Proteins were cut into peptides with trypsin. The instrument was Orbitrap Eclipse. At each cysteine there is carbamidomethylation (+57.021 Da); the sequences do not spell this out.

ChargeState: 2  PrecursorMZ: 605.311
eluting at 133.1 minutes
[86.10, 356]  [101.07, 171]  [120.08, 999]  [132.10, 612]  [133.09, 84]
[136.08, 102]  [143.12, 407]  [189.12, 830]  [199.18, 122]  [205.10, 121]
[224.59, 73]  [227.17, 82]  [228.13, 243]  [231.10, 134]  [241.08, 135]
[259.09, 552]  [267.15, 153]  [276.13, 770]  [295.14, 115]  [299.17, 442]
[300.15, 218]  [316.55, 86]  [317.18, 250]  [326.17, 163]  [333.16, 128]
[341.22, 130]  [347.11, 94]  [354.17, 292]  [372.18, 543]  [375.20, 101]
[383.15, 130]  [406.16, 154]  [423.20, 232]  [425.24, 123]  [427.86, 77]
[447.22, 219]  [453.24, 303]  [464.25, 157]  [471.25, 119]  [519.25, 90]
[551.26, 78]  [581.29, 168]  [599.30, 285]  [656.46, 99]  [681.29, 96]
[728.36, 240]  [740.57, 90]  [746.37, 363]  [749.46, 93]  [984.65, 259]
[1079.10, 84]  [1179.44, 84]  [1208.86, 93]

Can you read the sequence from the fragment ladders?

The precursor has m/z 605.311 and charge 2+, which gives a neutral mass of 1208.607 Da.

We read the y series from the C-terminus, starting from water plus a proton (19.018):
y1 132.10: +113.08 = L/I
y2 189.12: +57.02 = G
y3 317.18: +128.06 = Q
y4 464.25: +147.07 = F
Whole peptide (MH+) minus the last y ion: 745.36 = an open gap

Reading the b ions from the N-terminus, with a proton (1.007) as the start:
b2 259.09: +258.08 = a gap consistent with E + E
b3 372.18: +113.09 = L/I
b4 471.25: +99.07 = V
b5 599.30: +128.05 = Q
b6 746.37: +147.07 = F

Together the steps give [258.08 Da]LVQFFQGL, with each open stretch written as its mass. L stands for leucine or isoleucine, which have the same mass.

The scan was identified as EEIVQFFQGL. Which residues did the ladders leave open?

258.08 = EE (calculated 258.085)
Whole peptide: calculated 1208.608 Da, measured 1208.607.

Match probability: 0.99
Matched peaks:
| m/z | ion |
|---|---|
| 86.10 | Imm-L/I |
| 101.07 | Imm-Q |
| 120.08 | Imm-F |
| 132.10 | y1 |
| 189.12 | y2 |
| 228.13 | internal-VQ |
| 231.10 | a2 |
| 241.08 | b2-H2O |
| 259.09 | b2 |
| 267.15 | internal-FF-CO |
| 276.13 | internal-QF |
| 295.14 | internal-FF |
| 299.17 | y3-H2O |
| 300.15 | y3-NH3 |
| 317.18 | y3 |
| 333.16 | internal-FQG |
| 341.22 | internal-IVQ |
| 354.17 | b3-H2O |
| 372.18 | b3 |
| 375.20 | internal-VQF |
| 423.20 | internal-QFF |
| 447.22 | y4-NH3 |
| 453.24 | b4-H2O |
| 464.25 | y4 |
| 471.25 | b4 |
| 551.26 | internal-QFFQ |
| 581.29 | b5-H2O |
| 599.30 | b5 |
| 728.36 | b6-H2O |
| 746.37 | b6 |